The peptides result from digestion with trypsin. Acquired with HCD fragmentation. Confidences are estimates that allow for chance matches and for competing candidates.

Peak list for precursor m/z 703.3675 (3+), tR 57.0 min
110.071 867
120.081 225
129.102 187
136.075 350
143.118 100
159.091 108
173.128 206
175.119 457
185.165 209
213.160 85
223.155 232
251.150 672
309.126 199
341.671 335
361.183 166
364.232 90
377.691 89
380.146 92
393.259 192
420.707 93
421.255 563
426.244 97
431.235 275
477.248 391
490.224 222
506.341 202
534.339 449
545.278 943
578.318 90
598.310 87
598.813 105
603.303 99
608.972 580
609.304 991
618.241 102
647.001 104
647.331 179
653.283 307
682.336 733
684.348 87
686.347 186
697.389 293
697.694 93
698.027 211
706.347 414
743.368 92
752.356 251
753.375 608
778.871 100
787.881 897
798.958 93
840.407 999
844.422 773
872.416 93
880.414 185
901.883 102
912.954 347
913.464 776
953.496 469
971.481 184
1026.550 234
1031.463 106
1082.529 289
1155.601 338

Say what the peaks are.
175.119: y1
431.235: y4
545.278: y5
682.336: y6
341.671: y6^2
753.375: y7
840.407: y8
420.707: y8^2
953.496: y9
477.248: y9^2
1082.529: y10
598.310: y11^2
706.347: y13^2
787.881: y14^2
844.422: y15^2
912.954: y16^2
608.972: y16^3
421.255: b4
534.339: b5
1026.550: b9
1155.601: b10
778.871: y14-H2O^2
143.118: a2
393.259: a4
506.341: a5
697.694: parent-NH3^3
223.155: int(IH-CO)
251.150: int(IH)
364.232: int(LIH)
380.146: int(YSE)
110.071: immonium H
136.075: immonium Y
598.813: y11^2 iso1
609.304: y16^3 iso1
698.027: parent-NH3^3 iso1

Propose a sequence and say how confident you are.
GLIHLYSELELSAHNAANR - 0.99